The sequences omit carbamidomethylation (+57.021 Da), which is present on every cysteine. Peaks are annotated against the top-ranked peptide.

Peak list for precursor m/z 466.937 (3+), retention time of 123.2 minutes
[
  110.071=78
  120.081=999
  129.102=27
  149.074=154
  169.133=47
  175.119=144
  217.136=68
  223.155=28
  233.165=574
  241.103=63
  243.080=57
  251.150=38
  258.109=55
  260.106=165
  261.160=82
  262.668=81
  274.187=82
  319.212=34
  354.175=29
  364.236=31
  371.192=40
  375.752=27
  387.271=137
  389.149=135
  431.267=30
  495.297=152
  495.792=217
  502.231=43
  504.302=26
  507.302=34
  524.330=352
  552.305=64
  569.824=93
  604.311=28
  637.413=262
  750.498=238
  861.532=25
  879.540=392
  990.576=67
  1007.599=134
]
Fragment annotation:
120.08: F immonium
233.17: a2
879.54: y7
524.33: y4
637.41: y5
750.50: y6
495.79: y8-NH3++
260.11: int. MQ
495.30: y8-H2O++
175.12: y1
387.27: y3
389.15: int. MQE
1007.60: y8
569.82: y9++
261.16: b2
274.19: y2
262.67: y4++
110.07: H immonium
990.58: y8-NH3
258.11: int. QE
502.23: int. IMQE
371.19: int. QEL
251.15: int. LH
319.21: y5++
507.30: y4-NH3
364.24: int. LLH
431.27: y7-H2O++
223.16: int. LH-CO
375.75: y6++
504.30: y8++
861.53: y7-H2O
Proposed peptide: FIMQELLHIVR
Assignment confidence: 99%
Monoisotopic mass: 1397.7853 Da | Matched intensity: 90% | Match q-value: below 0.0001 | Protein: Importin-8 (Ipo8, Q7TMY7) | Protein positions: 542-552 | Measured neutral mass: 1397.789 Da | Stretches of unproven order: F1-I2

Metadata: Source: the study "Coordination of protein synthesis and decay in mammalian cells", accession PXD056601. The specimen is from Mus musculus. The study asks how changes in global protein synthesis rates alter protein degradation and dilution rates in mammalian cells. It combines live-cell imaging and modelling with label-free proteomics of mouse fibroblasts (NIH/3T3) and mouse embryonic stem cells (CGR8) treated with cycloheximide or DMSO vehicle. Digest: trypsin. Data were collected with HCD fragmentation on Orbitrap Exploris 480.